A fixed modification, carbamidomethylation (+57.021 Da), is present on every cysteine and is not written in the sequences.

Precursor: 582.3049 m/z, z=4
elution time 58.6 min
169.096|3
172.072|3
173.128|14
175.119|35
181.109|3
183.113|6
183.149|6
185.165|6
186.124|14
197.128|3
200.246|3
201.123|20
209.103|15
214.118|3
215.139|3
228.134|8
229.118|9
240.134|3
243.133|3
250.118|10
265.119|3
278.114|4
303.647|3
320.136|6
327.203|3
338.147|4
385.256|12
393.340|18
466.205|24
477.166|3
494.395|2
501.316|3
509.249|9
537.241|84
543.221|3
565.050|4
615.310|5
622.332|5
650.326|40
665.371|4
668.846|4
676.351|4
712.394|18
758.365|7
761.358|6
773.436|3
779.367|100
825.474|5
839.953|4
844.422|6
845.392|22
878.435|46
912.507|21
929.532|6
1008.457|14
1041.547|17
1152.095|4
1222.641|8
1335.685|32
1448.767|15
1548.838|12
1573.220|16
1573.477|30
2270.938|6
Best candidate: HAEQALEVLNYESLMGRPIR
Probability correct: 0.99
Calculated mass: 2325.1899 Da
Precursor mass error: +0.2 ppm
Bonds covered: 11 of 19
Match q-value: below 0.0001
Source protein: Polyadenylate-binding protein (G4VQ61)
Observed mass: 2325.190 Da
Stretches of unproven order: H1-A2, N10-E12, S13-R17, P18-I19
Interpreted peaks: 173.13: internal-SL-CO; 175.12: y1; 181.11: a2; 183.11: internal-SL-H2O; 201.12: internal-SL; 209.10: b2; 215.14: internal-LE-CO; 228.13: internal-LN; 229.12: internal-EV; 243.13: internal-LE; 250.12: internal-NY-CO; 278.11: internal-NY; 320.14: b3-H2O; 327.20: internal-VLN; 338.15: b3; 385.26: y3; 466.21: b4; 509.25: a5; 537.24: b5; 622.33: a6; 650.33: b6; 712.39: y6-NH3; 761.36: b7-H2O; 779.37: b7; 825.47: y7-NH3; 878.44: b8; 912.51: y8-NH3; 929.53: y8; 1041.55: y9-NH3; 1335.69: y11; 1448.77: y12

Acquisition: The biological source of the sample is Schistosoma mansoni. The study maps the proteins of the esophagus and gut of adult Schistosoma mansoni to find vaccine candidates targeted by protective immunity. Dissected esophageal fragments and male heads were compared by shotgun proteomics with the posterior third of the male body, used as a reference proteome for relative quantification. Recorded for this sample: material: esophageal fragment; time: adult, 45 days after mouse infection. Enzyme: trypsin.